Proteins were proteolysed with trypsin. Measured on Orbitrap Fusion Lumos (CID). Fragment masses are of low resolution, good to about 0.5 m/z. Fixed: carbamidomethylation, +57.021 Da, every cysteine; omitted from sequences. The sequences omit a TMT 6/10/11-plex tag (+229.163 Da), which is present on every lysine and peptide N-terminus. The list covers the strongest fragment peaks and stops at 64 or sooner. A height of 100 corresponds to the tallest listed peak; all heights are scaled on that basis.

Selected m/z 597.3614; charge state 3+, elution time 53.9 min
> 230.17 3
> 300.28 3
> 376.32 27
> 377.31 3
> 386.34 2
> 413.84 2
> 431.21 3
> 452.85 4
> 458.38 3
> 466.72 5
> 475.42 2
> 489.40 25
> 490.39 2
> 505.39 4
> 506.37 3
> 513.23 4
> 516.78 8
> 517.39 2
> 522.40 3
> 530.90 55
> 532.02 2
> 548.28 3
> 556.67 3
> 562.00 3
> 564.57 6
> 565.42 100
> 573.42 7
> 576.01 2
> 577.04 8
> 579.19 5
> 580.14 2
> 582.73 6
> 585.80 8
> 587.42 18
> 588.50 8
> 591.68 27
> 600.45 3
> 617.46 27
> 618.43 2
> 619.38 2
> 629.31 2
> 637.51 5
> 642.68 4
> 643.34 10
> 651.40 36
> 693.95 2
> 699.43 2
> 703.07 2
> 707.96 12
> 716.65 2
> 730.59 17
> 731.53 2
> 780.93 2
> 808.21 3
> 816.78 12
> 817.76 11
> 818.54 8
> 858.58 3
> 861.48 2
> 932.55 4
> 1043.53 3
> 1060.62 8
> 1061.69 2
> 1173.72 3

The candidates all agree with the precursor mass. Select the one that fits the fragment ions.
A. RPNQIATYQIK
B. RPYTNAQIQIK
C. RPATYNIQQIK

RPYTNAQIQIK (B). Matched b and y ions: 11 for A, 19 for B and 14 for C.

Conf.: 99%
Interpreted peaks:
* 376.32 = y1
* 489.40 = y2
* 617.46 = y3
* 730.59 = y4
* 858.58 = y5
* 386.34 = b1
* 861.48 = b5
* 431.21 = b5^2
* 932.55 = b6
* 466.72 = b6^2
* 1060.62 = b7
* 530.90 = b7^2
* 1173.72 = b8
* 587.42 = b8^2
* 651.40 = b9^2
* 707.96 = b10^2
* 600.45 = y3-NH3
* 629.31 = b3-NH3
* 591.68 = prec-H2O^3
* 377.31 = y1 13C
* 490.39 = y2 13C
* 731.53 = y4 13C
* 1061.69 = b7 13C